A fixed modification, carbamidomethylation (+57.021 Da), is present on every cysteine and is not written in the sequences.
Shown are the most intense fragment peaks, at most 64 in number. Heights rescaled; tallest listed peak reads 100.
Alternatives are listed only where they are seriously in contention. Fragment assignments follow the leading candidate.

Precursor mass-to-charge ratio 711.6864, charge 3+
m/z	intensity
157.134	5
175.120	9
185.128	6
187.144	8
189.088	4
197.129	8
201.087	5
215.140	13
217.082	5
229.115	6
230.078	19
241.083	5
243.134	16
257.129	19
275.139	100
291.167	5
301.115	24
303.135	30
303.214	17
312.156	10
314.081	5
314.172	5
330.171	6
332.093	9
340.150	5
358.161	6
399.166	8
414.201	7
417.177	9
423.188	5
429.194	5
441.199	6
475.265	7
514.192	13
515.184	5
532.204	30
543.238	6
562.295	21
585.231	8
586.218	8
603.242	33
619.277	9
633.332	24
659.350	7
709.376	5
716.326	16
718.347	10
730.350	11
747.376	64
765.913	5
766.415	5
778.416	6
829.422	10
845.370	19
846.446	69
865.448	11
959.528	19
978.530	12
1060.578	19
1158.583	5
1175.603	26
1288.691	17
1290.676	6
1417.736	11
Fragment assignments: y2 +RK 303.214, y4 +GD 475.265, y5 +S 562.295, y6 +A 633.332, y7 +N 747.376, y8 +V 846.446, y9 +I 959.528, y10 +T 1060.578, y11 +D 1175.603, y12 +L 1288.691, y13 +E 1417.736, y13^2 709.376, y14^2 +L 765.913, b2 +(+26)-EF 303.135, b3 +N 417.177, b4 +D 532.204, b5 +A 603.242, b6 +L 716.326, b7 +E 845.370, y7-17 730.350, y8-17 829.422, y11-17 1158.583, b3-18 399.166, b4-18 514.192, b4-17 515.184, b5-18 585.231, b5-17 586.218, a2 275.139, AL-28 internal 157.134, AL internal 185.128, TI-28 internal 187.144, DT-28 internal 189.088, TI-18 internal 197.129, TI internal 215.140, DT internal 217.082, ND internal 230.078, LE internal 243.134, NDA internal 301.115, ALE internal 314.172, ELD-18 internal 340.150, ELD internal 358.161, NDAL internal 414.201, y14^2 iso1 766.415
Match: (+26)-EFNDALELDTIVNASGDRK (85%) or none of these (15%)
Modifications: an acetaldehyde adduct on the N-terminus | Calculated monoisotopic mass: 2132.0386 Da | Precursor error: -0.6 ppm | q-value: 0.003 | From protein: 30K protein 7 (693043, H9B440) | Measured neutral mass: 2132.037 Da | Order taken from the database: E1-F2, G16-D17, R18-K19

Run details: The specimen is from Bombyx mori. The peptides result from digestion with trypsin. Instrument: Orbitrap Exploris 480 (fragmentation by HCD).